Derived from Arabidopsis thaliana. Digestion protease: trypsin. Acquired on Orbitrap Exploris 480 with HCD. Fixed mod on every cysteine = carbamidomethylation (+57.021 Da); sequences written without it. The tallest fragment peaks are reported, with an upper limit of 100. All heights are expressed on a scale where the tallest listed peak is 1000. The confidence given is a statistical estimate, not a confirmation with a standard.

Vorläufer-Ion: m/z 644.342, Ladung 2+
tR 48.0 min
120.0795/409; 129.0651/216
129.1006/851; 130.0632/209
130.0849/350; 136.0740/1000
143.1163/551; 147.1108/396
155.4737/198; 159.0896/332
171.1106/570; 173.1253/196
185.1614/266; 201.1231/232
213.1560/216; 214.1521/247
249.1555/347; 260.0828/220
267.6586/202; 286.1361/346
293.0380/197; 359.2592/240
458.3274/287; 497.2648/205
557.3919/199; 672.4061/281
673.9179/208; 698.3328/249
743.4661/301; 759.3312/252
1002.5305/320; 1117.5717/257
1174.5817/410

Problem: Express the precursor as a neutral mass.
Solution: Result 1286.669 Da; calc: (m/z − 1.00728) × 2.

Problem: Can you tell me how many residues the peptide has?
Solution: The peptide is 13 residues long.

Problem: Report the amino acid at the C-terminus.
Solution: The residue is lysine (K).

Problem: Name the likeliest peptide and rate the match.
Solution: LGDSGDADVVVLK (confidence 99%)

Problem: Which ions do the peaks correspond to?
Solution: y1-H2O 129.1006 | y1-NH3 130.0849 | a2 143.1163 | y1 147.1108 | b2 171.1106 | GDS internal 260.0828 | b3 286.1361 | y3 359.2592 | y4 458.3274 | y5 557.3919 | y7 743.4661 | y10 1002.5305 | y11 1117.5717 | y12 1174.5817

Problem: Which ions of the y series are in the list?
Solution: y1, y3, y4, y5, y7, y10, y11 and y12.

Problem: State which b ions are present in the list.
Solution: b2 and b3.